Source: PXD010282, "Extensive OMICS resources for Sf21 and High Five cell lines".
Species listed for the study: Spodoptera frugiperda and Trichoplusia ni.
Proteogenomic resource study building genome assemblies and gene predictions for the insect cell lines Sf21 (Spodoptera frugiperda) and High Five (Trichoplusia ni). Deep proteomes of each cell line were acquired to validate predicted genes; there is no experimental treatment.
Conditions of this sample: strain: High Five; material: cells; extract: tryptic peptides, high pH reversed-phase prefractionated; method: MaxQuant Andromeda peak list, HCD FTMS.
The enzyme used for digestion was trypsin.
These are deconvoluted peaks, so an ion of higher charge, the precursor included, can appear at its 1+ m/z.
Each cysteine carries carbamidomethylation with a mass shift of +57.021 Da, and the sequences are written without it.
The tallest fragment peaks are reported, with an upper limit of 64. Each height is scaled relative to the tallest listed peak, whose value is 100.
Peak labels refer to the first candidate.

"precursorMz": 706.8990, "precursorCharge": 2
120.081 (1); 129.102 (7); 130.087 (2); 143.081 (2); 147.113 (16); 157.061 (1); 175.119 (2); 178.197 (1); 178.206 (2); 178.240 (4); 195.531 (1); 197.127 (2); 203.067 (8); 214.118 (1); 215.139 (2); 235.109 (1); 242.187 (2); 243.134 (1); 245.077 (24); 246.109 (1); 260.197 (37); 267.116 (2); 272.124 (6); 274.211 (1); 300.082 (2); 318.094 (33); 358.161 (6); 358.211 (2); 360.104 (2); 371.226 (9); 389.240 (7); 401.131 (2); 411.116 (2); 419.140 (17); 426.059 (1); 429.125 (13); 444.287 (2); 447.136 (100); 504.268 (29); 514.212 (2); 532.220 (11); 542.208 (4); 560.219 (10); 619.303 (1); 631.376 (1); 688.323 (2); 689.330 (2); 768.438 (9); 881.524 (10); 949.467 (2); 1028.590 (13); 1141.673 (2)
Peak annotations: 1028.590 = y8 | 881.524 = y7 | 768.438 = y6 | 272.124 = b3 | 175.119 = y1 | 143.081 = b2 | 1141.673 = y9 | 631.376 = y5 | 120.081 = immonium F
Proposed peptides:
1) AAEIFIHELTLR (prob. 0.90)
Mods: none
Elemental formula: C65H105N17O18
Theoretical neutral mass: 1411.7823 Da
Error: +0.8 ppm
Matched intensity: 11%
Bond coverage: 7 of 11
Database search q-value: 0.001
Measured neutral mass: 1411.783 Da